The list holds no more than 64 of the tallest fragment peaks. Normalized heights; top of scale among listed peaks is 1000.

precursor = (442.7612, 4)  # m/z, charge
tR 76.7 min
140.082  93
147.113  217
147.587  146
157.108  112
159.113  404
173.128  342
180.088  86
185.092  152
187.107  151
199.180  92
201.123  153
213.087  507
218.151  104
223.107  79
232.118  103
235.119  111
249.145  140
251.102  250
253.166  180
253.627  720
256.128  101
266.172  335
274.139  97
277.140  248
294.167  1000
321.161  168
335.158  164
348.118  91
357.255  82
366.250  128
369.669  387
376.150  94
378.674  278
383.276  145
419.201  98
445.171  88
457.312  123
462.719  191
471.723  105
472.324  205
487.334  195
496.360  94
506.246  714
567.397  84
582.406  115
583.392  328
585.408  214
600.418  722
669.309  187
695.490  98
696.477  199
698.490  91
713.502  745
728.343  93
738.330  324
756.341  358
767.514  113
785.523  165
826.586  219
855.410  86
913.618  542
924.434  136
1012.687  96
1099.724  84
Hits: {"RHPDYSVSLLLRIAK": "confident, 99%"}
Cleavages seen: 11 of 14; Protein: Albumin (ALB, P35747); Position in protein: 360-374; Residues whose order the peaks leave open: R1-H2, P3-D4, R12-I13
Assigned peaks: [(147.113, "y1"), (147.587, "b2++"), (185.092, "internal PD-CO"), (187.107, "b3-H2O++"), (201.123, "y2-NH3"), (213.087, "internal PD"), (218.151, "y2"), (223.107, "internal YS-CO"), (235.119, "internal HP"), (251.102, "internal YS"), (253.627, "b4++"), (256.128, "internal SVS-H2O"), (266.172, "a2"), (274.139, "internal SVS"), (277.140, "b2-NH3"), (294.167, "b2"), (335.158, "b5++"), (357.255, "y6++"), (369.669, "b6-H2O++"), (376.150, "internal PDY"), (378.674, "b6++"), (383.276, "internal LLR"), (419.201, "b7-H2O++"), (457.312, "y8++"), (462.719, "b8-H2O++"), (471.723, "b8++"), (487.334, "y4"), (496.360, "internal LLLR"), (506.246, "b4"), (583.392, "y5-NH3"), (600.418, "y5"), (669.309, "b5"), (696.477, "y6-NH3"), (713.502, "y6"), (728.343, "a6"), (738.330, "b6-H2O"), (756.341, "b6"), (826.586, "y7"), (855.410, "b7"), (913.618, "y8"), (924.434, "b8-H2O"), (1012.687, "y9"), (1099.724, "y10")]

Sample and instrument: This one is from Equus caballus. The protease used was trypsin. Acquired with HCD fragmentation.